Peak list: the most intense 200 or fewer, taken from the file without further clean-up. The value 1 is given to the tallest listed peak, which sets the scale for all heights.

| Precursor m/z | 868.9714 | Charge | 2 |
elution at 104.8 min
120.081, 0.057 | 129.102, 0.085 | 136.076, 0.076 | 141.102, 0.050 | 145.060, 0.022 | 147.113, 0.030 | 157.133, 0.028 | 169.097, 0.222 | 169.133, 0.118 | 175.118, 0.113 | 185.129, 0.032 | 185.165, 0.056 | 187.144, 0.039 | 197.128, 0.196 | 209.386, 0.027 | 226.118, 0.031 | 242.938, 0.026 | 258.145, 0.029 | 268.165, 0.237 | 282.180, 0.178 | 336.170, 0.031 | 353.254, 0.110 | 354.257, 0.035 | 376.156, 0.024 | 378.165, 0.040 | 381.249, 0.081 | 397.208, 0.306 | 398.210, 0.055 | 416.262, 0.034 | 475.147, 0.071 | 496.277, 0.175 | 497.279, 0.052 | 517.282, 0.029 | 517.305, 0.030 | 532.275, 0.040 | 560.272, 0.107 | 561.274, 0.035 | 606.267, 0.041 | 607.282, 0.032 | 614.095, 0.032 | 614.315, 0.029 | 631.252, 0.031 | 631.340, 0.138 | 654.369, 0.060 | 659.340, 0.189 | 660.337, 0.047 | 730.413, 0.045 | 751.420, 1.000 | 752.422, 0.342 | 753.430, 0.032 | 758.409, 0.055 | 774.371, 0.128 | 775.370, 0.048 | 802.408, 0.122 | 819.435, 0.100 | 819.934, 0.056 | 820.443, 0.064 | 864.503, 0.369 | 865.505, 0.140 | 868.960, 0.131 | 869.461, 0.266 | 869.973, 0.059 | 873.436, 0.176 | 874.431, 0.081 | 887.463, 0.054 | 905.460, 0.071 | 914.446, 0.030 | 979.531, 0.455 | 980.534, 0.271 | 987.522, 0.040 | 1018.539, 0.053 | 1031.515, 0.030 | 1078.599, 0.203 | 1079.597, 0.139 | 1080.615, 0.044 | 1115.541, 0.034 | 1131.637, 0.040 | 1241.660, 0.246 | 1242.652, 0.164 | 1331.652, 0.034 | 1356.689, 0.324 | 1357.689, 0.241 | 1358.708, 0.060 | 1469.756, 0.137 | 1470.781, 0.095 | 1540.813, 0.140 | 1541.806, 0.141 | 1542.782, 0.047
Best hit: VPALDYVDIPHTQIR
Estimated probability: 99%
Competing matches: none found
Modified residues: none | Calculated monoisotopic mass: 1735.9257 Da | Precursor error: +1.5 ppm | Cleavages seen: 13 of 14 | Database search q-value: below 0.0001 | Measured neutral mass: 1735.928 Da
Peak identities: y1 175.118, y3 416.262, y4 517.305, y5 654.369, y6 751.420, y7 864.503, y8 979.531, y9 1078.599, y10 1241.660, y11 1356.689, y13 1540.813, y14++ 819.435, b2 197.128, b3 268.165, b4 381.249, b5 496.277, b6 659.340, b7 758.409, b8 873.436, a2 169.133, a4 353.254, a6 631.340, a7 730.413, internal-PA-CO 141.102, internal-AL-CO 157.133, internal-PA 169.097, internal-AL 185.129, internal-PAL 282.180, internal-DYV 378.165, internal-PALD 397.208, internal-PALDY 560.272, immonium Y 136.076, a4 isotope 354.257, internal-PALD isotope 398.210, b5 isotope 497.279, internal-PALDY isotope 561.274, b6 isotope 660.337, y6 isotope 752.422, y6 2nd isotope 753.430, y14++ isotope 819.934, y14++ 2nd isotope 820.443, y7 isotope 865.505, b8 isotope 874.431, y8 isotope 980.534, y9 isotope 1079.597, y11 isotope 1357.689, y13 isotope 1541.806

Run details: Sample source (organism): Arabidopsis thaliana. Experimental condition: material: seedlings; time: 8 days growth, 6 h biotin labelling; medium: liquid medium; extract: streptavidin-purified biotinylated proteins, on-bead trypsin digest. Enzyme used for proteolysis: trypsin. Instrument of acquisition: Q Exactive Plus.